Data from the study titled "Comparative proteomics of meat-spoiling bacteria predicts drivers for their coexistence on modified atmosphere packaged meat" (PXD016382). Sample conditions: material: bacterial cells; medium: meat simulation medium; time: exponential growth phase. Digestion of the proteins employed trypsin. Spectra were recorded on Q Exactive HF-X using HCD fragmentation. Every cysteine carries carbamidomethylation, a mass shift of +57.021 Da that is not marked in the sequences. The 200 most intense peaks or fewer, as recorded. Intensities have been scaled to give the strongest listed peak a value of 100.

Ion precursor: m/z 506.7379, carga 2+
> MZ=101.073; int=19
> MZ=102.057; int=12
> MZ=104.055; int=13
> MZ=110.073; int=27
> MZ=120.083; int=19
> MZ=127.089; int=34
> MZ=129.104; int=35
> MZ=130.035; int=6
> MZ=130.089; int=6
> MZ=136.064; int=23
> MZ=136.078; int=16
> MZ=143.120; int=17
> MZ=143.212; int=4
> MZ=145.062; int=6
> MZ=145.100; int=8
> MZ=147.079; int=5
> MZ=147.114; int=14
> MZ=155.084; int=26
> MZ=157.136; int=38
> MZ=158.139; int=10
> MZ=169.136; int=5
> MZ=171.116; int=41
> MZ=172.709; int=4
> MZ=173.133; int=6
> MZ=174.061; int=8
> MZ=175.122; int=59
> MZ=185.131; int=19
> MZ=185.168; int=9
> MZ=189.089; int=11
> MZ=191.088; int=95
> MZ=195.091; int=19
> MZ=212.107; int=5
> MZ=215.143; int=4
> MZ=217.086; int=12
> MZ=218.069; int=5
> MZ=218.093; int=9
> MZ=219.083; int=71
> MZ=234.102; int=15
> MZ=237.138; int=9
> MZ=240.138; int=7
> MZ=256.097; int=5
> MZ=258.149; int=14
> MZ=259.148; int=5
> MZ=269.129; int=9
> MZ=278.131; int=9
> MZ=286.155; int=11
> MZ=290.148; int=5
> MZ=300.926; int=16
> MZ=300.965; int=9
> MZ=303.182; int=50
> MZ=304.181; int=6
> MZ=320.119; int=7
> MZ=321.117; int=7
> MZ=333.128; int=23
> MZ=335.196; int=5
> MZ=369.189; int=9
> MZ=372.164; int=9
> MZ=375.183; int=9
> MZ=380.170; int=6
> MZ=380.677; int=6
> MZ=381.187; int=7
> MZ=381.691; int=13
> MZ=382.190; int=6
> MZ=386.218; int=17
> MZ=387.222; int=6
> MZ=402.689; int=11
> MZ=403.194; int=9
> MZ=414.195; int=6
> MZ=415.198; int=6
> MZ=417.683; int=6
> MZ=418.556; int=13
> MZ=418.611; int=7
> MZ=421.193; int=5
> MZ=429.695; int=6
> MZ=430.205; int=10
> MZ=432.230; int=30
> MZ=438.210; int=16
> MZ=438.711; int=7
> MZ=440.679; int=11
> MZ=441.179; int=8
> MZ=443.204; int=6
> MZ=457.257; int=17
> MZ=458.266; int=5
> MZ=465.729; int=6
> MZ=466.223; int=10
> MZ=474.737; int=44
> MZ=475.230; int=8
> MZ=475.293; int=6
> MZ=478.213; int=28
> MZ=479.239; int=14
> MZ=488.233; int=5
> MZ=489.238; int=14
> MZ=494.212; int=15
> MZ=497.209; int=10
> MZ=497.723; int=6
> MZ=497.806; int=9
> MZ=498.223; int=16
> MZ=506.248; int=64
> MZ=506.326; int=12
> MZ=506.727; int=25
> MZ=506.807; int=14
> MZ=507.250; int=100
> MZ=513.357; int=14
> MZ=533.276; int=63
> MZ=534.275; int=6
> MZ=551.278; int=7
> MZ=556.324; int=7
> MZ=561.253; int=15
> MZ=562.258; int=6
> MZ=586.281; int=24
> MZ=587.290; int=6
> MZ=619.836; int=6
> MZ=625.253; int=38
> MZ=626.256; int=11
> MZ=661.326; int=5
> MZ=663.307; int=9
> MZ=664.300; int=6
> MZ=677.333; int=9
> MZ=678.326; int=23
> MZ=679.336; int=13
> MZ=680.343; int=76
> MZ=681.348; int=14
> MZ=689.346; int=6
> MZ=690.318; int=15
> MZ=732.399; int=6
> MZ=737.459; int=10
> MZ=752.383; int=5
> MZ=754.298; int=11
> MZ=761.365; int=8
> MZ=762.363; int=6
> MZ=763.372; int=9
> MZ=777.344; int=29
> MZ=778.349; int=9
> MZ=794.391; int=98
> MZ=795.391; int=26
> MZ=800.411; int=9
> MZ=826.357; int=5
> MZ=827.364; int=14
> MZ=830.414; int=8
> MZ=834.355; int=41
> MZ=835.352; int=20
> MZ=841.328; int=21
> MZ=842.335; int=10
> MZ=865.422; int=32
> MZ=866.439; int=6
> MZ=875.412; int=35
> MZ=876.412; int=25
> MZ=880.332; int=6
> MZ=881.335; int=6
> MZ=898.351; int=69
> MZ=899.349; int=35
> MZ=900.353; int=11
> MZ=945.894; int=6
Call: M(ox)ANFTEQR
Match probability: 0.99
Runners-up: nothing close
Elemental formula: C41H65N13O15S; Precursor mass error: +16.6 ppm; Share of listed intensity explained: 32%; Bond coverage: 7 of 7; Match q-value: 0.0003; Source protein: UDP-N-acetylenolpyruvoylglucosamine reductase (murB, A0A2X0PYL0); Neutral mass: 1011.461 Da; Stretches of unproven order: none
Fragment ions:
mz,ion
794.391,y6
191.088,a2
680.343,y5
219.083,b2
533.276,y4
175.122,y1
303.182,y2
474.737,precursor-CH4SO^2+
865.422,y7
432.230,y3
795.391,y6 isotope
155.084,b2-CH4SO
333.128,b3
120.083,imm. F
101.073,imm. Q
498.223,precursor-NH3^2+
681.348,y5 isotope
104.055,imm. M
102.057,imm. E
286.155,y2-NH3
269.129,b3-CH4SO
415.198,y3-NH3
534.275,y4 isotope
Looks chimeric with: IGSEMGM(ox)DR, charge 2, m/z 506.22; its peaks: b2 171.116, b3 258.149, y2 290.148, y4 494.212, y5 625.253, y6 754.298, y7 841.328, y8 898.351